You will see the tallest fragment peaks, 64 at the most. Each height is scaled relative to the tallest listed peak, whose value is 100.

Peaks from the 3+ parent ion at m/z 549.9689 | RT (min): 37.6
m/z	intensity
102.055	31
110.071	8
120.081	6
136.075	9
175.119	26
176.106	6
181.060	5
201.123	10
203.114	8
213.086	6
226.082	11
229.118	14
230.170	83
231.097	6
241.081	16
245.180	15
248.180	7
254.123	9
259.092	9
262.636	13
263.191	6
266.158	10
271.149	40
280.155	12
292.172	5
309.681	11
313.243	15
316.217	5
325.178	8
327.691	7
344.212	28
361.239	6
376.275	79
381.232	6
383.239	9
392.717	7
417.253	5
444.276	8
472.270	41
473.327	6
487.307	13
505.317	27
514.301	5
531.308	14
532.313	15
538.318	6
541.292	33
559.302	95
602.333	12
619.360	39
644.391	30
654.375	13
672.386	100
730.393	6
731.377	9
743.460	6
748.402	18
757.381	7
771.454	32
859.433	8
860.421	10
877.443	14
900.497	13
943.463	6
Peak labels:
376.275	y1
505.317	y2
619.360	y3
748.402	y4
877.443	y5
344.212	b1
472.270	b2
559.302	b3
672.386	b4
771.454	b5
900.497	b6
487.307	y2-H2O
602.333	y3-NH3
730.393	y4-H2O
731.377	y4-NH3
859.433	y5-H2O
860.421	y5-NH3
541.292	b3-H2O
654.375	b4-H2O
316.217	a1
444.276	a2
531.308	a3
644.391	a4
743.460	a5
201.123	int. SL
229.118	int. VE
231.097	int. EE-CO
241.081	int. EE-H2O
259.092	int. EE
102.055	imm E
230.170	tag ion
First choice: (tmt)-NQSLVEENEK(tmt) (secure, 99%)
Modifications: a TMT 6/10/11-plex tag on the N-terminus and a TMT 6/10/11-plex tag on K10 | Formula: C64[13C]8H120N16[15N]2O25 | Intensity explained: 72% | Backbone bonds with an ion: 9 of 9 | Protein match: Chromosome-associated kinesin KIF4 (Kif4, P33174) | Taxon: Mus musculus | Precursor neutral mass: 1646.885 Da | Residues whose order the peaks leave open: none

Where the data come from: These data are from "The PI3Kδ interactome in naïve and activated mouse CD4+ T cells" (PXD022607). The specimen is from Mus musculus. Sample details: material: CD4+ T cell blasts; extract: streptavidin affinity purification; mixed: p110δ-AviTag vs control pull-down, unstimulated vs TCR-stimulated. The protease here was trypsin. Recorded with HCD fragmentation (instrument: Q Exactive Plus).